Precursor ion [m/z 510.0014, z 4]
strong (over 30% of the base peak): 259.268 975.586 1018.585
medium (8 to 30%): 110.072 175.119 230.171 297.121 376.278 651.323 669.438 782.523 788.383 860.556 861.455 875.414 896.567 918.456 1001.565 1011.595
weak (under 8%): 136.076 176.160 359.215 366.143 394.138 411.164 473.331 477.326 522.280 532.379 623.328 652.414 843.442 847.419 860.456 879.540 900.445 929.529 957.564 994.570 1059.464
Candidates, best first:
  [TMT6plex]-EYEHSC[Trioxidation]DNLHRK[TMT6plex] 90%
Elemental formula: C79[13C]8H135N23[15N]2O29S
Calculated mass: 2035.9787 Da
Mass error: -1.1 ppm
Backbone bonds with an ion: 11 of 11
Residues the ladder does not order: none
Assigned peaks:
* 376.28 = y1+
* 532.38 = y2+
* 669.44 = y3+
* 782.52 = y4+
* 896.57 = y5+
* 1011.60 = y6+
* 359.22 = b1+
* 522.28 = b2+
* 651.32 = b3+
* 788.38 = b4+
* 875.41 = b5+
* 652.41 = y3-NH3+
* 879.54 = y5-NH3+
* 994.57 = y6-NH3+
* 623.33 = a3+
* 847.42 = a5+
* 110.07 = imm(H)
* 136.08 = imm(Y)
* 230.17 = intact tag

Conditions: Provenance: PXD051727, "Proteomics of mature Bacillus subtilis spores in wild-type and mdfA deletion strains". Sample organism: Bacillus subtilis PY79. Experimental condition: strain: PY79; material: mature spores; extract: high pH reversed-phase peptide fraction; fraction: 1. The protease here was trypsin. Mass spectrometer: Orbitrap Fusion.